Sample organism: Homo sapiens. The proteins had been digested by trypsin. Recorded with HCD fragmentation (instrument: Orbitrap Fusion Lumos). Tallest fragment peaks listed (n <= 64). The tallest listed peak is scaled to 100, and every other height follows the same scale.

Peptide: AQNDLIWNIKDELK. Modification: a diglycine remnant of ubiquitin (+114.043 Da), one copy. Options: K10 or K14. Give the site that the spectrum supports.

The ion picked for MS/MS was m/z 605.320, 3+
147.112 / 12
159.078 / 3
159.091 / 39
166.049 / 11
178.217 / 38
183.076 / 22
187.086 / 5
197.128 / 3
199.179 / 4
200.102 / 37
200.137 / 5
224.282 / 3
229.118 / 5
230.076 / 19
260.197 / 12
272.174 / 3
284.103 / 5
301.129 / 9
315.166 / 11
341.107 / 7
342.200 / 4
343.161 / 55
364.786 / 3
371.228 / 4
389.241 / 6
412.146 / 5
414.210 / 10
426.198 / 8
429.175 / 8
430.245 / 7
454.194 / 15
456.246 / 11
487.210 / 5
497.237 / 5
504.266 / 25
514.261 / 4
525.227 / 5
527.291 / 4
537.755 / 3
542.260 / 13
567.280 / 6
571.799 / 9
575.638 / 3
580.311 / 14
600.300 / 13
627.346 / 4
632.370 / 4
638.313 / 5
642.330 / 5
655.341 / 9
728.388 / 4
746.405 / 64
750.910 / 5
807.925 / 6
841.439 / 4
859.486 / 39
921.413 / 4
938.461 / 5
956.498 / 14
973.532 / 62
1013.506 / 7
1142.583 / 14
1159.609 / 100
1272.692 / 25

The peptide is AQNDLIWNIK[+114.0429]DELK; the site is K10. Agreement with y1+ at 147.112, y2+ at 260.197 and y4+ at 504.266 is found for K10 but not for K14.

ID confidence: secure, 99%
Assignments:
ion	m/z
y8+	1159.609
y5+	746.405
y7+	973.532
internal-NDL	343.161
imm(W)	159.091
y6+	859.486
b2+	200.102
y4+	504.266
y9+	1272.692
b2-NH3+	183.076
internal-ND	230.076
y8-NH3+	1142.583
y7-NH3+	956.498
y8++	580.311
b5+	542.260
internal-IK[+114.0429]DE	600.300
y1+	147.112
y2+	260.197
internal-NDLI	456.246
internal-IWN	414.210
y8-NH3++	571.799
b6+	655.341
internal-WN	301.129
b4+	429.175
y6++	430.245
y12++	807.925
y3+	389.241
b4-NH3+	412.146
b6-NH3+	638.313
internal-DL	229.118
b5-NH3+	525.227
y11++	750.910
internal-DLI	342.200
y5-H2O+	728.388
y3-H2O+	371.228
a5+	514.261
a6+	627.346